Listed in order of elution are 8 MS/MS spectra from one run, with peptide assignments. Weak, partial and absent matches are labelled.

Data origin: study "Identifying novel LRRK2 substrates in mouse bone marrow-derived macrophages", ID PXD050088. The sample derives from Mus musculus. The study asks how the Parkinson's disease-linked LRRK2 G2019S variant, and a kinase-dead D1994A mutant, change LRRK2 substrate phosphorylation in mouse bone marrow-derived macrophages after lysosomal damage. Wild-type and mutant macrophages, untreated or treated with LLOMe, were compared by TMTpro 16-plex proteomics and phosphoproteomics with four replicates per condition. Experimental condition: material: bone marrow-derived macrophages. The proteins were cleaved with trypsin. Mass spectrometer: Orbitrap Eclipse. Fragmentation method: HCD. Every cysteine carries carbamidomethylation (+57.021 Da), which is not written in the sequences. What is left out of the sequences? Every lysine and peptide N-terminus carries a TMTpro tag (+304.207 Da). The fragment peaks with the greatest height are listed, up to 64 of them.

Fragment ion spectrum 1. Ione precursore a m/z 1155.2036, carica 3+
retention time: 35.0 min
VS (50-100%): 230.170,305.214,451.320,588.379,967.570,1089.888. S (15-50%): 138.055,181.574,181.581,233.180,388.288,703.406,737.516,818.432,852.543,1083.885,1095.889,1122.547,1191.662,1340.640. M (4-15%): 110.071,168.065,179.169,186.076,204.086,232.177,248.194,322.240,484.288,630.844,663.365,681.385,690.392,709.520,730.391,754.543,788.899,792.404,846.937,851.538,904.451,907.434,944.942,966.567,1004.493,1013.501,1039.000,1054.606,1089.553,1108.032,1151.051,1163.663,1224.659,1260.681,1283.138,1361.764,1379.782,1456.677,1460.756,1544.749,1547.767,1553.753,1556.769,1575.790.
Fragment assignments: 451.320 is y1 | 588.379 is y2 | 703.406 is y3 | 818.432 is y4 | 1379.782 is y6 | 690.392 is y6^2 | 737.516 is b1 | 852.543 is b2 | 967.570 is b3 | 484.288 is b3^2 | 1054.606 is b4 | 1191.662 is b5 | 1361.764 is y6-18 | 681.385 is y6-18^2 | 846.937 is y9-98^2 | 904.451 is y10-98^2 | 1004.493 is y12-98^2 | 1260.681 is b6-98 | 1340.640 is b6-18 | 630.844 is b6-98^2 | 1460.756 is b8-98 | 1575.790 is b9-98 | 709.520 is a1 | 1163.663 is a5 | 1122.547 is precursor-98^3 | 663.365 is int(KDD) | 792.404 is int(DEKD) | 110.071 is immonium H | 305.214 is intact tag
Hits:
- KDDSHS[Phospho]AEDS[Phospho]EDEKDDHK, probability 0.99
Modifications: phosphorylation on S6 and phosphorylation on S10; Chemical formula: C113[13C]28H225N29[15N]8O58P2; Calculated mass: 3462.5972 Da; Mass error: -2.4 ppm; Backbone bonds with an ion: 10 of 17; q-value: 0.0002

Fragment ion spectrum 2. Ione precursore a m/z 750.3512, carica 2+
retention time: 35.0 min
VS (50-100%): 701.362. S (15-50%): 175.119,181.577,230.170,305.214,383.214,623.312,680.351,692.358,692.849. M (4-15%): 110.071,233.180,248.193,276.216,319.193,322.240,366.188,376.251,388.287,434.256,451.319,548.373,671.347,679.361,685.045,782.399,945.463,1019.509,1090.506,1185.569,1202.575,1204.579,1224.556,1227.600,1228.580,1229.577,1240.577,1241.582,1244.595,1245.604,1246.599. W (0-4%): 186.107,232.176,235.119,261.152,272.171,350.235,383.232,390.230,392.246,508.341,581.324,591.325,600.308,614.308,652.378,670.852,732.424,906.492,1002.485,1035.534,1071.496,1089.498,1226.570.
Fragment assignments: 175.119 is y1 | 434.256 is b1 | 581.324 is b2 | 782.399 is b4 | 945.463 is b5 | 1002.485 is b6 | 1071.496 is b7-98 | 1227.600 is b8-98 | 614.308 is b8-98^2 | 701.362 is precursor-98^2 | 305.214 is intact tag
Hits:
- EFNSYGS[Phospho]RR, probability 0.99
Modifications: phosphorylation on S7; Chemical formula: C55[13C]7H96N17[15N]2O22P; Calculated mass: 1498.6890 Da; Mass error: -0.8 ppm; Backbone bonds with an ion: 6 of 8; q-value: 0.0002

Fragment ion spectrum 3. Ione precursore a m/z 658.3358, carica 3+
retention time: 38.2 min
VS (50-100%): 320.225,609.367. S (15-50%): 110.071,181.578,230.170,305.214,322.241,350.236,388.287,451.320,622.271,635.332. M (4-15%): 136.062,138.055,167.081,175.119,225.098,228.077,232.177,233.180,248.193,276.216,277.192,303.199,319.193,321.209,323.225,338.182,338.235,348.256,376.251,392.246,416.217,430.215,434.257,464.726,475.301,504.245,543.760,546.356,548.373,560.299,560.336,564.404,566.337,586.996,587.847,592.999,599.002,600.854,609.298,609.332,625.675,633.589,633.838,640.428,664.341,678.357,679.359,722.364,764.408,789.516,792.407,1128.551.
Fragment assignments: 451.320 is y1 | 564.404 is y2 | 789.516 is y4 | 635.332 is b3 | 722.364 is b4 | 430.215 is b5^2 | 464.726 is b6-98^2 | 543.760 is b8-98^2 | 625.675 is precursor-98^3 | 110.071 is immonium H | 305.214 is intact tag
Hits:
- NTDSHS[Phospho]ASPQLK, probability 0.70
- NTDSHSAS[Phospho]PQLK, probability 0.30
The site of the modification is ambiguous.

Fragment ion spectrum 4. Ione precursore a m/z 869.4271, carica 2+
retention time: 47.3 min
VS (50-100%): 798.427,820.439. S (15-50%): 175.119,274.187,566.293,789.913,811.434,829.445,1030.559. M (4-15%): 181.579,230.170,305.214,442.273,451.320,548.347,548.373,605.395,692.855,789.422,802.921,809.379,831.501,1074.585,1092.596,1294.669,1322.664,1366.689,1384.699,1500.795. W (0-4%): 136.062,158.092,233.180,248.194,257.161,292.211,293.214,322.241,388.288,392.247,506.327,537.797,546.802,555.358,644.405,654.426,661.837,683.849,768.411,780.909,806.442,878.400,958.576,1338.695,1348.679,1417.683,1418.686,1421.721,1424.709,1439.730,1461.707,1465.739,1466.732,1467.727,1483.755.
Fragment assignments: 175.119 is y1 | 274.187 is y2 | 566.293 is y4 | 809.379 is y6 | 392.247 is b1 | 548.347 is b2 | 158.092 is y1-17 | 257.161 is y2-17 | 878.400 is y7-98 | 644.405 is b3-17 | 831.501 is b5-98 | 1074.585 is b7-98 | 537.797 is b7-98^2 | 1366.689 is b9-98 | 683.849 is b9-98^2 | 820.439 is precursor-98^2 | 305.214 is intact tag
Hits:
- SRLTS[Phospho]QDYEVR, probability 0.90
- SRLT[Phospho]SQDYEVR, probability 0.05
The site of the modification is ambiguous.
Modifications: phosphorylation on S5; Chemical formula: C64[13C]7H118N19[15N]2O27P; Calculated mass: 1736.8419 Da; Mass error: -1.3 ppm; Backbone bonds with an ion: 6 of 10; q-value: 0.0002

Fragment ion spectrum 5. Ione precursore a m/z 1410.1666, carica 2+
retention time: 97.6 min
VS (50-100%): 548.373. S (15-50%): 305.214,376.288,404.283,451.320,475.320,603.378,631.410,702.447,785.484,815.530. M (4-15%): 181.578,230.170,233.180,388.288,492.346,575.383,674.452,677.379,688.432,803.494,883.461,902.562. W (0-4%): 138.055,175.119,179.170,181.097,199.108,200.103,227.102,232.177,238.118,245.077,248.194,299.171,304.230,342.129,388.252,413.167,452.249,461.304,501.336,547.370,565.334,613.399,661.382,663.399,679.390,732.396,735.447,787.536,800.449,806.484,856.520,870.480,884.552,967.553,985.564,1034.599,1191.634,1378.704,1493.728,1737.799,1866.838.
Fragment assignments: 451.320 is y1 | 548.373 is y2 | 883.461 is y5 | 404.283 is b1 | 475.320 is b2 | 603.378 is b3 | 702.447 is b4 | 815.530 is b5 | 902.562 is b6 | 1191.634 is b8 | 631.410 is y3-98 | 688.432 is y4-98 | 785.484 is y5-98 | 856.520 is y6-98 | 985.564 is y7-98 | 884.552 is b6-18 | 376.288 is a1 | 575.383 is a3 | 674.452 is a4 | 787.536 is a5 | 200.103 is int(AQ) | 245.077 is int(ED) | 299.171 is int(AQV) | 413.167 is int(DEAP) | 305.214 is intact tag
Hits:
- VAQVLSCEGEDEDEAPGT[Phospho]PK, probability 0.99
Modifications: phosphorylation on T18; Chemical formula: C103[13C]14H190N25[15N]4O46PS; Calculated mass: 2818.3229 Da; Mass error: -1.5 ppm; Backbone bonds with an ion: 10 of 19; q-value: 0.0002

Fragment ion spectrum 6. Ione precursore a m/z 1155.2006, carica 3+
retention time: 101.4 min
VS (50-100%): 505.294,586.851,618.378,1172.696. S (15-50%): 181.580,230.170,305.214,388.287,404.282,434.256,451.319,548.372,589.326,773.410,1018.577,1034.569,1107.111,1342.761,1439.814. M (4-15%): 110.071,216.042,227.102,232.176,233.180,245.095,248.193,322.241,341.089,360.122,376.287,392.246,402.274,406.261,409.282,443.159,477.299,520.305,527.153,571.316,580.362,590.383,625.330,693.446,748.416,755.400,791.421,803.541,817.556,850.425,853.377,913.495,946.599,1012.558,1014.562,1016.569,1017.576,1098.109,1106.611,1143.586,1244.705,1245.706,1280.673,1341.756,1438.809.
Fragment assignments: 451.319 is y1 | 548.372 is y2 | 817.556 is y4 | 409.282 is y4^2 | 946.599 is y5 | 1172.696 is y7 | 586.851 is y7^2 | 434.256 is b1 | 505.294 is b2 | 618.378 is b3 | 913.495 is b6-64 | 406.261 is a1 | 477.299 is a2 | 590.383 is a3 | 227.102 is int(PE) | 245.095 is int(PM[Oxidation]) | 360.122 is int(PM[Oxidation]D) | 625.330 is int(PEEIR) | 305.214 is intact tag
Hits:
- EALPM[Oxidation]DT[Phospho]EVYES[Phospho]PYADPEEIRPK, probability 0.30
- EALPM[Oxidation]DT[Phospho]EVYESPY[Phospho]ADPEEIRPK, probability 0.15
- EALPM[Oxidation]DTEVYES[Phospho]PY[Phospho]ADPEEIRPK, probability 0.15
- EALPM[Oxidation]DT[Phospho]EVY[Phospho]ESPYADPEEIRPK, probability 0.10
The site of the modification is ambiguous.

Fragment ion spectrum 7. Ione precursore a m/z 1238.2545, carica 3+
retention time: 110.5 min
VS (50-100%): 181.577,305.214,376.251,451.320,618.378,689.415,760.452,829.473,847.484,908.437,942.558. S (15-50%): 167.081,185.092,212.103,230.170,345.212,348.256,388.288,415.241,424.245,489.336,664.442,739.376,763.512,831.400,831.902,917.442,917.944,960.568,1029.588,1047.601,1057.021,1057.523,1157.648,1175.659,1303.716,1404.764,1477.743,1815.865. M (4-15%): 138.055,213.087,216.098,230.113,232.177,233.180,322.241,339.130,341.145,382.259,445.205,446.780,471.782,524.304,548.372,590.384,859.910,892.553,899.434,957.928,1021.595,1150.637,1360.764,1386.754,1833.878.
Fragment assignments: 451.320 is y1 | 664.442 is y3 | 763.512 is y4 | 382.259 is y4^2 | 892.553 is y5 | 446.780 is y5^2 | 1021.595 is y6 | 1150.637 is y7 | 376.251 is b1 | 489.336 is b2 | 618.378 is b3 | 689.415 is b4 | 760.452 is b5 | 847.484 is b6 | 960.568 is b7 | 1047.601 is b8 | 1175.659 is b9 | 1303.716 is b10 | 1404.764 is b11 | 1477.743 is y10-98 | 739.376 is y10-98^2 | 1833.878 is y14-98 | 917.442 is y14-98^2 | 829.473 is b6-18 | 942.558 is b7-18 | 1029.588 is b8-18 | 1157.648 is b9-18 | 1386.754 is b11-18 | 348.256 is a1 | 590.384 is a3 | 212.103 is int(QT-18) | 216.098 is int(SQ) | 230.113 is int(QT) | 445.205 is int(SQQT) | 305.214 is intact tag | 917.944 is y14-98^2 M+1
Hits:
- ALEAASLSQQTPS[Phospho]LPGSDS[Phospho]EEEEEVGRK, probability 0.90
- ALEAASLSQQT[Phospho]PSLPGSDS[Phospho]EEEEEVGRK, probability 0.10
The site of the modification is ambiguous.
Modifications: phosphorylation on S13 and phosphorylation on S19; Chemical formula: C137[13C]14H250N36[15N]4O63P2; Calculated mass: 3711.7415 Da; Mass error: +0.1 ppm; Backbone bonds with an ion: 17 of 27; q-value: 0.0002

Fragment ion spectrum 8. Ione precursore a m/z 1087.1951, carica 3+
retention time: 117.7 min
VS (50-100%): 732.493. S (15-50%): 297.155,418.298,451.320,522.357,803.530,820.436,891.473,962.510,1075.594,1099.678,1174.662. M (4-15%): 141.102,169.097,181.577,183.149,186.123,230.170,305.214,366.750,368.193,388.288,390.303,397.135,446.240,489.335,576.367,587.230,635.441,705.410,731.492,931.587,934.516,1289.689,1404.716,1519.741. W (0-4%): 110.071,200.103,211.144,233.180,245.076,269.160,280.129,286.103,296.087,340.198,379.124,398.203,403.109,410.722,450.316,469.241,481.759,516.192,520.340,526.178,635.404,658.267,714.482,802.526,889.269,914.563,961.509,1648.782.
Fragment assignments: 451.320 is y1 | 522.357 is y2 | 635.441 is y3 | 732.493 is y4 | 366.750 is y4^2 | 803.530 is y5 | 931.587 is y6 | 1099.678 is y8 | 418.298 is b1 | 489.335 is b2 | 576.367 is b3 | 705.410 is b4 | 820.436 is b5 | 891.473 is b6 | 962.510 is b7 | 1075.594 is b8 | 1174.662 is b9 | 1289.689 is b10 | 1404.716 is b11 | 1519.741 is b12 | 1648.782 is b13 | 714.482 is y4-18 | 914.563 is y6-17 | 390.303 is a1 | 934.516 is a7 | 141.102 is int(PA-28) | 169.097 is int(PA) | 183.149 is int(PL-28) | 200.103 is int(AQ) | 211.144 is int(PL) | 245.076 is int(ED) | 297.155 is int(PAQ) | 368.193 is int(PAQA) | 305.214 is intact tag
Hits:
- LASEDAALVDDDEESDT[Phospho]PAQAPLAK, probability 0.65
- LASEDAALVDDDEES[Phospho]DTPAQAPLAK, probability 0.30
The site of the modification is ambiguous.